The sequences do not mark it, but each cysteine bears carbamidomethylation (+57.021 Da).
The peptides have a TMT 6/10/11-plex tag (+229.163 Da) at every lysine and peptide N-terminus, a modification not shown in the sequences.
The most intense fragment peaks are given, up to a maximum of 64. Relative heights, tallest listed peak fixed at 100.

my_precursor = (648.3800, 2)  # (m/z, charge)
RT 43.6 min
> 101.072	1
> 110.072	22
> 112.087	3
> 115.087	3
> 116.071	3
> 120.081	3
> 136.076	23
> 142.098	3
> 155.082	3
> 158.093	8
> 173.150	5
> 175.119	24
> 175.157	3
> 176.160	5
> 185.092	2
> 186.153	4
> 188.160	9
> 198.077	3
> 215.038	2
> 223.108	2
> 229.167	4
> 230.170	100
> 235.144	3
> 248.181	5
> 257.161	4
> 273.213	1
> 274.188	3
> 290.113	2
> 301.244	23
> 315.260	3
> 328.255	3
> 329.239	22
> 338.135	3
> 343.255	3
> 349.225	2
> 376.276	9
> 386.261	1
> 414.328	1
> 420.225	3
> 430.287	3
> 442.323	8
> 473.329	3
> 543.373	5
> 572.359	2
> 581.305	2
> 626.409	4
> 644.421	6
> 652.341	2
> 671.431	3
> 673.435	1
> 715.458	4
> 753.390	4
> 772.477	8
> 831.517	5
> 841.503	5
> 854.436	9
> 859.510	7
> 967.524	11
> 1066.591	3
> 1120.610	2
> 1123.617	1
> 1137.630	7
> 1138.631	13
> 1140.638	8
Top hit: VLTTAGSYVR, 99%
Modified residues: only the fixed ones
Elemental formula: C55[13C]4H99N14[15N]O17
Calculated monoisotopic mass: 1294.7448 Da
Error: +0.5 ppm
Explained intensity: 65%
Backbone bonds with an ion: 9 of 9
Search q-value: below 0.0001
From protein: AP-1 complex subunit gamma-1 (Ap1g1, P22892)
Measured neutral mass: 1294.745 Da
Order not shown by the fragments: none
Annotated peaks:
> 101.072	1 n/a
> 110.072	22 n/a
> 112.087	3 imm R-NH3
> 115.087	3 n/a
> 116.071	3 n/a
> 120.081	3 n/a
> 136.076	23 imm Y
> 142.098	3 n/a
> 155.082	3 n/a
> 158.093	8 y1-NH3
> 173.150	5 n/a
> 175.119	24 y1
> 175.157	3 n/a
> 176.160	5 n/a
> 185.092	2 n/a
> 186.153	4 n/a
> 188.160	9 n/a
> 198.077	3 n/a
> 215.038	2 n/a
> 223.108	2 n/a
> 229.167	4 n/a
> 230.170	100 tag ion
> 235.144	3 n/a
> 248.181	5 n/a
> 257.161	4 y2-NH3
> 273.213	1 n/a
> 274.188	3 y2
> 290.113	2 n/a
> 301.244	23 a1
> 315.260	3 n/a
> 328.255	3 n/a
> 329.239	22 b1
> 338.135	3 n/a
> 343.255	3 n/a
> 349.225	2 n/a
> 376.276	9 n/a
> 386.261	1 n/a
> 414.328	1 a2
> 420.225	3 y3-NH3
> 430.287	3 n/a
> 442.323	8 b2
> 473.329	3 n/a
> 543.373	5 b3
> 572.359	2 n/a
> 581.305	2 y5
> 626.409	4 b4-H2O
> 644.421	6 b4
> 652.341	2 y6
> 671.431	3 n/a
> 673.435	1 n/a
> 715.458	4 b5
> 753.390	4 y7
> 772.477	8 b6
> 831.517	5 a7
> 841.503	5 b7-H2O
> 854.436	9 y8
> 859.510	7 b7
> 967.524	11 y9
> 1066.591	3 n/a
> 1120.610	2 n/a
> 1123.617	1 n/a
> 1137.630	7 n/a
> 1138.631	13 n/a
> 1140.638	8 n/a

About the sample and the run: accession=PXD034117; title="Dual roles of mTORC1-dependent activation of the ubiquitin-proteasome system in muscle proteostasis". The sample originates from Mus musculus. Recorded for this sample: material: skeletal muscle. For digestion, trypsin was used. MS used: Q Exactive HF.